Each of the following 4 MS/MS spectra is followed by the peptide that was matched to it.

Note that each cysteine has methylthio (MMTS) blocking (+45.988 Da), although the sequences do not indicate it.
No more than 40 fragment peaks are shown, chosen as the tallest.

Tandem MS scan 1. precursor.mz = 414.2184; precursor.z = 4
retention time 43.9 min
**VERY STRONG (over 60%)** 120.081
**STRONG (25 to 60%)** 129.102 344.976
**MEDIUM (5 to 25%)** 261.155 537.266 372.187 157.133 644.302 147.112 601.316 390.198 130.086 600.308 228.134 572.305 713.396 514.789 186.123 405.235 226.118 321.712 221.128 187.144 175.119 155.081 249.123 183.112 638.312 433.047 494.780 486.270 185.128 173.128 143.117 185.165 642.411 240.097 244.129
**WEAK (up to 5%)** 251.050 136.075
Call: KKIEQQGGFTFENK
Estimated confidence: fairly high
PTMs: none | Mass error: -4.7 ppm | Protein's organism: Homo sapiens
Fragment annotation: {"120.08": "Imm-F", "129.10": "b2++", "130.09": "y1-NH3+", "147.11": "y1+", "221.13": "internal FT-CO", "244.13": "y2-NH3+", "249.12": "internal FT", "261.16": "y2+", "372.19": "y3-H2O+", "390.20": "y3+", "537.27": "y4+", "638.31": "y5+"}

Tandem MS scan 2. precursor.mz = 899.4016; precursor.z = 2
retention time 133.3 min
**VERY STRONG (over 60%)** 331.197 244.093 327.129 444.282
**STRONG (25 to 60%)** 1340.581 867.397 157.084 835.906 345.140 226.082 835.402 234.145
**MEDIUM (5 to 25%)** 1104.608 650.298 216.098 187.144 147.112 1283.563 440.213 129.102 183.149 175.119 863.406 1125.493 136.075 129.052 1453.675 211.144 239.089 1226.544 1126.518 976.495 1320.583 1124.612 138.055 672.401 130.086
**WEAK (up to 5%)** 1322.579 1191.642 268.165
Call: NETLGGTCLNVGCIPSK
Estimated confidence: high
PTMs: only the fixed ones | Mass error: -2.4 ppm | Protein's organism: Homo sapiens
Fragment annotation: {"129.10": "y1-H2O+", "130.09": "y1-NH3+", "147.11": "y1+", "183.15": "internal IP-CO", "211.14": "internal IP", "216.10": "a2+", "226.08": "b2-H2O+", "234.15": "y2+", "244.09": "b2+", "327.13": "b3-H2O+", "331.20": "y3+", "345.14": "b3+", "440.21": "b4-H2O+", "444.28": "y4+", "650.30": "y6+", "863.41": "y8+", "976.50": "y9+", "1125.49": "y10+", "1226.54": "y11+", "1283.56": "y12+", "1322.58": "y13-H2O+", "1340.58": "y13+", "1453.68": "y14+"}

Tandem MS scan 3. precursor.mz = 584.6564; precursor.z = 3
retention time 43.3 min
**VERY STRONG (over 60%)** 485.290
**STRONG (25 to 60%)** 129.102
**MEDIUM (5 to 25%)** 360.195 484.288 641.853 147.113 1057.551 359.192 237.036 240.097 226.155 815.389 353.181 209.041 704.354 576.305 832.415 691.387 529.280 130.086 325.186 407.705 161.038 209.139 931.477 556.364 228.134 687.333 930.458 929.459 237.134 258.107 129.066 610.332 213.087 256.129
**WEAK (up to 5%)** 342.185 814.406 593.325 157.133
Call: EQIVPKPEEEVAQKK
Estimated confidence: fairly high
PTMs: none | Mass error: +0.5 ppm | Protein's organism: Homo sapiens
Fragment annotation: {"129.10": "y1-H2O+", "130.09": "y1-NH3+", "147.11": "y1+", "240.10": "b2-H2O+", "258.11": "b2+", "353.18": "b3-H2O+", "529.28": "y9++", "593.33": "y10++", "641.85": "y11++", "691.39": "y12++", "1057.55": "y9+"}

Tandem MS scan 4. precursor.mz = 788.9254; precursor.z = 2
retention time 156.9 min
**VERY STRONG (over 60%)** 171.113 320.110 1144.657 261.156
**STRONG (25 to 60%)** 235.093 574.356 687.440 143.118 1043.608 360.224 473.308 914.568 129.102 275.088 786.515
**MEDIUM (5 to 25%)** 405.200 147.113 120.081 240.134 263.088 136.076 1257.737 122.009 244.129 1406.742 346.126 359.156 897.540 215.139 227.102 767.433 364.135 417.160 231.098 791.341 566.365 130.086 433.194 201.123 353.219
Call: VACITEQVLTLVNK
Estimated confidence: high
PTMs: only the fixed ones | Mass error: -0.1 ppm | Protein's organism: Homo sapiens
Fragment annotation: {"129.10": "y1-H2O+", "130.09": "y1-NH3+", "143.12": "a2+", "147.11": "y1+", "171.11": "b2+", "215.14": "internal IT", "231.10": "internal TE", "235.09": "internal CI-CO", "244.13": "y2-NH3+", "261.16": "y2+", "263.09": "internal CI", "320.11": "b3+", "346.13": "internal CIT-H2O", "359.16": "internal TEQ", "360.22": "y3+", "364.14": "internal CIT", "405.20": "a4+", "433.19": "b4+", "473.31": "y4+", "574.36": "y5+", "687.44": "y6+", "786.52": "y7+", "791.34": "b7+", "897.54": "y8-NH3+", "914.57": "y8+", "1043.61": "y9+", "1144.66": "y10+", "1257.74": "y11+", "1406.74": "y12+"}

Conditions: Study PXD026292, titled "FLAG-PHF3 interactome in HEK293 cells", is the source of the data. The material is from Homo sapiens. The study identifies PHF3 as a reader of the phosphorylated RNA polymerase II C-terminal domain and a regulator of transcription and mRNA stability. This dataset maps the PHF3 interactome: FLAG-tagged PHF3 was transiently expressed in HEK293T cells and immunoprecipitated with anti-FLAG beads, with empty-vector immunoprecipitations as controls, across several independent experiments. Digestion protease: trypsin. Spectra were acquired by HCD fragmentation; the instrument was Q Exactive.